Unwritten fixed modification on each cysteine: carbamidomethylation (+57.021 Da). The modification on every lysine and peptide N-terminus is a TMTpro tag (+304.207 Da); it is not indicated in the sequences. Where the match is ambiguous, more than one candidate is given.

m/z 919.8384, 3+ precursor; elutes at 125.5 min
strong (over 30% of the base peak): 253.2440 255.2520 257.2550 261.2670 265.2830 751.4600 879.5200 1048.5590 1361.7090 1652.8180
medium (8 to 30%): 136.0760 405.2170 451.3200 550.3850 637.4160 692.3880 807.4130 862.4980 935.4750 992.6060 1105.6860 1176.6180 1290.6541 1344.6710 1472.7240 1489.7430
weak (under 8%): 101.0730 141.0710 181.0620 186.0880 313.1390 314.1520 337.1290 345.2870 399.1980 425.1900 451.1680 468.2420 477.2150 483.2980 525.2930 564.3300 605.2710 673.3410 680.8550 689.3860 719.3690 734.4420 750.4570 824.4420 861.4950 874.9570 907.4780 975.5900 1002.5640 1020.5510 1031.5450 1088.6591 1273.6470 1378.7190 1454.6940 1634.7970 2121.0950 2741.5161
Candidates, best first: {"TGTQDQIQNAQYLLQNSVK": "secure"}
PTMs: only the fixed ones
Mass error: -0.7 ppm
Explained intensity: 58%
Bonds covered: 16 of 18
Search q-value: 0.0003
Protein match: Heterogeneous nuclear ribonucleoprotein K (Hnrnpk, A0A8C2MJP9)
Species: Cricetulus griseus
Order not fixed by the main ion series: T1-T3
Peak assignments: {"451.3200": "y1", "550.3850": "y2", "637.4160": "y3", "751.4600": "y4", "879.5200": "y5", "992.6060": "y6", "1105.6860": "y7", "564.3300": "b3", "692.3880": "b4", "807.4130": "b5", "935.4750": "b6", "1048.5590": "b7", "1176.6180": "b8", "1290.6541": "b9", "1361.7090": "b10", "1489.7430": "b11", "1652.8180": "b12", "2121.0950": "b16", "862.4980": "y5-17", "975.5900": "y6-17", "1088.6591": "y7-17", "1031.5450": "b7-17", "1273.6470": "b9-17", "1344.6710": "b10-17", "1472.7240": "b11-17", "1634.7970": "b12-18", "907.4780": "a6", "186.0880": "internal-NA", "136.0760": "imm(Y)"}

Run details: Taxon: Cricetulus griseus. The sample: run type: fraction series; strain: CHO-K1 GS; material: cells; extract: tryptic peptides, high pH reversed-phase fraction; fraction: fraction 3. The digesting enzyme was trypsin. Acquisition instrument: timsTOF Pro.